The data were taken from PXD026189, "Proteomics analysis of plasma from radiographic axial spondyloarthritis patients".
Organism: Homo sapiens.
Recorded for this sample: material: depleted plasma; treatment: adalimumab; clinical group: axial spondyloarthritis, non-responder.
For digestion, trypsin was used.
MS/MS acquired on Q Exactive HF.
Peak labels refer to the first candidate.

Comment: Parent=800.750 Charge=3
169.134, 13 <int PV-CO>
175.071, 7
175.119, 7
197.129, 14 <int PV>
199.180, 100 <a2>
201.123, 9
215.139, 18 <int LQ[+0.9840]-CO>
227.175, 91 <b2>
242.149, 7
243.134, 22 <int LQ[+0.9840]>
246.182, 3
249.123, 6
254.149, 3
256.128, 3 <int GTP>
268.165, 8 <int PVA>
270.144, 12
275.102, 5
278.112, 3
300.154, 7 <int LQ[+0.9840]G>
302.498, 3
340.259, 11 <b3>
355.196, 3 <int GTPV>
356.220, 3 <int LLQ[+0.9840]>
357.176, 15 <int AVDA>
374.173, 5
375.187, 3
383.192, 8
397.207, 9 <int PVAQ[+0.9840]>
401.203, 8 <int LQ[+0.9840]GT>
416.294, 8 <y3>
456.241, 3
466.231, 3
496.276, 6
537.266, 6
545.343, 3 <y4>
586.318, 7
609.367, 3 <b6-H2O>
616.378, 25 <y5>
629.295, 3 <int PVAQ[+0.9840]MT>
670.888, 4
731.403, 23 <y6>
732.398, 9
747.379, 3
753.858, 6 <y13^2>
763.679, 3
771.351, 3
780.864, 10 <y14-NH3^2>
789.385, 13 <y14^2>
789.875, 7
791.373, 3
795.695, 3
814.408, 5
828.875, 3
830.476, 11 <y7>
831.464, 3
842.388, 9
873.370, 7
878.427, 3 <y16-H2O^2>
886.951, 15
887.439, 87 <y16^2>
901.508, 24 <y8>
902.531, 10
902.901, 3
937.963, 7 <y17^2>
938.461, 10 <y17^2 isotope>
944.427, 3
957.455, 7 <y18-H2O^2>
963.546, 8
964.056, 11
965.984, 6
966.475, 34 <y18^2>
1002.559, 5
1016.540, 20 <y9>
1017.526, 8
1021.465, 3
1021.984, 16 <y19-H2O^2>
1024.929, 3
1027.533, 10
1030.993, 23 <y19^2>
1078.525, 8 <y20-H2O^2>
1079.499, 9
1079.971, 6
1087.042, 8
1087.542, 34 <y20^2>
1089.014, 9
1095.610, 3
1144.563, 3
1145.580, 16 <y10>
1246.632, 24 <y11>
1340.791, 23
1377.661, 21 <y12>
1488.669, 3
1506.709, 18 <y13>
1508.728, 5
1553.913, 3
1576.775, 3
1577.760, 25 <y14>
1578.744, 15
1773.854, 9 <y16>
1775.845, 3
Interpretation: ILLQ[+0.9840]GTPVAQ[+0.9840]MTEDAVDAERLK
Probability correct: 98%
Competing matches: none
PTMs: deamidation on Q4 and deamidation on Q10
Elemental formula: C103H174N26O37S
Cleavages seen: 17 of 21
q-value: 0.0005
Protein: Complement C3 (C3, P01024)
Species: Homo sapiens
Precursor neutral mass: 2399.228 Da